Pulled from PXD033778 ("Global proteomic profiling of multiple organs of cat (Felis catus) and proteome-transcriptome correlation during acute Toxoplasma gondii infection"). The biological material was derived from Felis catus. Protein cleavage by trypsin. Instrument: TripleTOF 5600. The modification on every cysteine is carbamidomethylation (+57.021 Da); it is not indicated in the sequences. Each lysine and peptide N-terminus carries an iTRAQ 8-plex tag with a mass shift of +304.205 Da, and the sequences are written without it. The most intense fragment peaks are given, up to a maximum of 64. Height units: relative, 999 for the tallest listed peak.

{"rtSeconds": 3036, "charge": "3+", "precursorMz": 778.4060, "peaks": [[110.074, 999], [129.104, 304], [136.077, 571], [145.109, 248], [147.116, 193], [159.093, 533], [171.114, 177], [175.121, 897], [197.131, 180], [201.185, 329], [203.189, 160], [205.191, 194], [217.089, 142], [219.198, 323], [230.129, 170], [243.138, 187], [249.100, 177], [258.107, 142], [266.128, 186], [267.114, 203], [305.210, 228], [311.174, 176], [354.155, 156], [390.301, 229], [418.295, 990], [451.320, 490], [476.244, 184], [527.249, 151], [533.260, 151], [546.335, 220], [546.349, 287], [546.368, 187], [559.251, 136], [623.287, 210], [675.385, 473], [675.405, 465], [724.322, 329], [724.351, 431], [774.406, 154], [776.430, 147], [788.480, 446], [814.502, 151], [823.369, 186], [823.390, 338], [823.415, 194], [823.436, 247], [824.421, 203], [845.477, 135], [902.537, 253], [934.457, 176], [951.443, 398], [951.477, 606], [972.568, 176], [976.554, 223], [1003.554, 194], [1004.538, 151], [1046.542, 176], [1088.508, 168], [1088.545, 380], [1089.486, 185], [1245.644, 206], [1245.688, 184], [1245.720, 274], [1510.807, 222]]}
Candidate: LQELGGTLEHQVTFWDR, 99%
Modified residues: only the fixed ones | Explained intensity: 46% | Cleavages seen: 12 of 16 | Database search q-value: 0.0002 | Protein: Thiamine-triphosphatase (THTPA, A0ABI7ZVB4) | Position in protein: 26-42 | Neutral mass: 2332.196 Da | Residues the ladder does not order: L8-E9, F14-D16
Peaks accounted for: y1 = 175.121; y4 = 623.287; y5 = 724.351; y6 = 823.415; y7 = 951.477; y7++ = 476.244; y8 = 1088.545; b1 = 418.295; b2 = 546.349; b3 = 675.405; b4 = 788.480; b6 = 902.537; b7 = 1003.554; b9 = 1245.688; b11 = 1510.807; y5-NH3++ = 354.155; y7-NH3 = 934.457; a1 = 390.301; immonium H = 110.074; immonium W = 159.093; y6 isotope = 824.421